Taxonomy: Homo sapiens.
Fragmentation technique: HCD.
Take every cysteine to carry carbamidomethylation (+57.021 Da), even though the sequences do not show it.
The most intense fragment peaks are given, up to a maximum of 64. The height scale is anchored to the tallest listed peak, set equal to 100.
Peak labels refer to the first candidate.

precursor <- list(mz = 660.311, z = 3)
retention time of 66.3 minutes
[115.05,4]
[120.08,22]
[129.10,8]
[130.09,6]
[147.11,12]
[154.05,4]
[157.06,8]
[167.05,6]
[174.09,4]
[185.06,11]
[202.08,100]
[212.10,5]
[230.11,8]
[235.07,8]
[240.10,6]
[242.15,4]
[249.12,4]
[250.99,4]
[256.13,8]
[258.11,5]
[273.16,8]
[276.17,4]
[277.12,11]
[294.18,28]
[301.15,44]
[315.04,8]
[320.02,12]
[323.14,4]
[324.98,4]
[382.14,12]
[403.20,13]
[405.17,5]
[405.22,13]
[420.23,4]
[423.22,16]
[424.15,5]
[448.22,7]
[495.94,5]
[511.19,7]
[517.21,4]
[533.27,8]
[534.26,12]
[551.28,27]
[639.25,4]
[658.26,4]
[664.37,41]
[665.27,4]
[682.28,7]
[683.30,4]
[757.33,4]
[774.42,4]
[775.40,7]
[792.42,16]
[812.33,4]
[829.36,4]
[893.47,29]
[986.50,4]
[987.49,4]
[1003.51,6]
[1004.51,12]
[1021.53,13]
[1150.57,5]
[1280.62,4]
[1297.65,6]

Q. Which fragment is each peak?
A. imm(F) (120.08), y1-H2O (129.10), y1-NH3 (130.09), y1 (147.11), a2 (174.09), b2-NH3 (185.06), b2 (202.08), internal-QT-H2O (212.10), internal-QT (230.11), internal-SM[+15.9949] (235.07), internal-EQ-H2O (240.10), internal-QI (242.15), internal-FE-CO (249.12), internal-EQ (258.11), a3 (273.16), y2-H2O (276.17), internal-FE (277.12), y2 (294.18), b3 (301.15), internal-FSM[+15.9949] (382.14), internal-FEQ (405.17), a4 (420.23), y3 (423.22), internal-M[+15.9949]FE (424.15), b4 (448.22), internal-SM[+15.9949]FE (511.19), y4-H2O (533.27), y4-NH3 (534.26), y4 (551.28), y5 (664.37), b6-NH3 (665.27), b6 (682.28), y6-H2O (774.42), y6-NH3 (775.40), y6 (792.42), b7-NH3 (812.33), b7 (829.36), y7 (893.47), y8-H2O (1003.51), y8-NH3 (1004.51), y8 (1021.53), y9 (1150.57), y10-NH3 (1280.62), y10 (1297.65)

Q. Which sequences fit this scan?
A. SNVFSM[+15.9949]FEQTQIQEFK
Posterior probability: 99%
Could also be: none found

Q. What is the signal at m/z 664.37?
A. m/z 664.37: y5, the last 5 residues (IQEFK), charge 1+.